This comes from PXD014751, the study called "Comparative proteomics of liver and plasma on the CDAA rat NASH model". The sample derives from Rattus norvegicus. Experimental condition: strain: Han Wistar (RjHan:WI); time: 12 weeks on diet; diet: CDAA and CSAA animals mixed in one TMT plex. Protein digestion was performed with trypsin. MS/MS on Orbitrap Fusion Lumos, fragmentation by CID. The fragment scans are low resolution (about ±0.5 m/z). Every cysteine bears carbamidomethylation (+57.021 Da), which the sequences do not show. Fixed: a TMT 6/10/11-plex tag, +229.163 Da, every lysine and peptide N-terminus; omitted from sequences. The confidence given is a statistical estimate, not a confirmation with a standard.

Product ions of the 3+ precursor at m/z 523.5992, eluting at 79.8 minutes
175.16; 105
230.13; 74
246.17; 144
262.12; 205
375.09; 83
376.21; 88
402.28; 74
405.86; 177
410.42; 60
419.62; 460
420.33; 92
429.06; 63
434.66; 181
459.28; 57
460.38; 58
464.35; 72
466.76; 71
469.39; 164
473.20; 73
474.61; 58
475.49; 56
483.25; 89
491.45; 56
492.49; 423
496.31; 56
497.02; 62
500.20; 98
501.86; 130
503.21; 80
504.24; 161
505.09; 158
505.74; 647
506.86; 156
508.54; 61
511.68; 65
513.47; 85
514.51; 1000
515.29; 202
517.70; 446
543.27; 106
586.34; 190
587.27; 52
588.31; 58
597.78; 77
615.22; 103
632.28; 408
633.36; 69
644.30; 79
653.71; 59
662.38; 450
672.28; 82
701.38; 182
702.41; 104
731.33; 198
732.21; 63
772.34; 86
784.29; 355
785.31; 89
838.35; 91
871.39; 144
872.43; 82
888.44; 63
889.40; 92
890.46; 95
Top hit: NIEDHVQEEAR
Match probability: 0.99
Formula: C62[13C]4H106N19[15N]O24
Calculated monoisotopic mass: 1567.7793 Da
Matched intensity: 43%
Bond coverage: 8 of 10
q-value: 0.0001
Precursor neutral mass: 1567.776 Da
Residues the ladder does not order: N1-E3
Marked peaks: y1 at 175.16; y2 at 246.17; y3 at 375.09; b5^2+ at 419.62; y7^2+ at 434.66; b6-H2O^2+ at 460.38; b6^2+ at 469.39; y8-H2O^2+ at 483.25; y8^2+ at 492.49; y4 at 504.24; p-H2O^3+ at 517.70; b3 at 586.34; b3 isotope at 587.27; b8^2+ at 597.78; y5 at 632.28; y5 isotope at 633.36; b9^2+ at 662.38; b4 at 701.38; b4 isotope at 702.41; y6 at 731.33; y6 isotope at 732.21; b5 at 838.35